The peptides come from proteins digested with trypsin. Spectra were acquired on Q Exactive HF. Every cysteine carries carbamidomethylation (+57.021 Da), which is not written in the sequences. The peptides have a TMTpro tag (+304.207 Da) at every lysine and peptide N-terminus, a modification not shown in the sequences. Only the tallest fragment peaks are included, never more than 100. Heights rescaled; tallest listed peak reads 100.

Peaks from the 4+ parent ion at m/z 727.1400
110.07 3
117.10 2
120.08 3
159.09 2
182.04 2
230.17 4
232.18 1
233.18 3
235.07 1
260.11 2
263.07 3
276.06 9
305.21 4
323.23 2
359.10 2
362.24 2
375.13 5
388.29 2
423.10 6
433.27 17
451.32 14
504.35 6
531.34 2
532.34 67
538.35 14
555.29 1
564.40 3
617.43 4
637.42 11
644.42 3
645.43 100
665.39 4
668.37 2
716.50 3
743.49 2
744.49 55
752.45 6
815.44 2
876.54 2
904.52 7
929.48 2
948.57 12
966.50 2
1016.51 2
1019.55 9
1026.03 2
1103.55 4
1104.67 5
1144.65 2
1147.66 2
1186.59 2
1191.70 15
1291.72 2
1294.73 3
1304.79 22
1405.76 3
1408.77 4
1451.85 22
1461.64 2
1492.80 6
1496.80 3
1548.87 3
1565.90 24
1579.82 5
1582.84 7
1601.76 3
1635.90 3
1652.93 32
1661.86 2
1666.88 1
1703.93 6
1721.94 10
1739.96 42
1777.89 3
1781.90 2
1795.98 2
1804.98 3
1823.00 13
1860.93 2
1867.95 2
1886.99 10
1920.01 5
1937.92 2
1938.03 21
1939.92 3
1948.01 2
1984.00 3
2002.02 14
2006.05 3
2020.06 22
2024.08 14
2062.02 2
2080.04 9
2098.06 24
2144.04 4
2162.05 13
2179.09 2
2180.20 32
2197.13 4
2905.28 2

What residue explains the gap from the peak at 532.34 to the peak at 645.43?
For a gap of 113.09, the match is leucine or isoleucine (L/I), with residue mass 113.08.

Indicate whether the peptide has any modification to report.
Yes, the peptide carries oxidation on M8.

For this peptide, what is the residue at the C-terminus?
K (lysine).

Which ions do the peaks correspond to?
- imm F, 120.08
- int M(ox)S, 235.07
- int VC, 260.11
- int DM(ox), 263.07
- int CD, 276.06
- tag ion, 305.21
- b1, 362.24
- int VCD, 375.13
- int CDM(ox), 423.10
- b2, 433.27
- y1, 451.32
- a3, 504.35
- b3, 532.34
- y2, 538.35
- a4, 617.43
- y3, 637.42
- b4, 645.43
- a5, 716.50
- b5, 744.49
- y4, 752.45
- a6, 876.54
- b6, 904.52
- y6, 948.57
- b7, 1019.55
- y7, 1104.67
- y8, 1191.70
- y9, 1304.79
- y10, 1451.85
- y11-NH3, 1548.87
- y11, 1565.90
- b12, 1601.76
- y12-NH3, 1635.90
- y12, 1652.93
- y13-H2O, 1721.94
- y13, 1739.96
- y14-CH4SO, 1823.00
- y14, 1886.99
- y15-CH4SO, 1938.03
- y15-H2O, 1984.00
- y15, 2002.02
- y16-CH4SO, 2098.06
- y16-H2O, 2144.04
- y16, 2162.05
- y17-CH4SO, 2197.13

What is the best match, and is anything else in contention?
GAVLVCDM(ox)SSNFLSRPVDVSK
Posterior probability: 99%

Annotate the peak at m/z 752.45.
Identity of m/z 752.45: y4 - the last 4 residues (DVSK), charge 1+.

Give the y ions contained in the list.
y1, y2, y3, y4, y6, y7, y8, y9, y10, y11, y12, y13, y14, y15 and y16.

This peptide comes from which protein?
Phosphoserine aminotransferase (Psat1, A0A0G2KAC0), residues 170 to 190.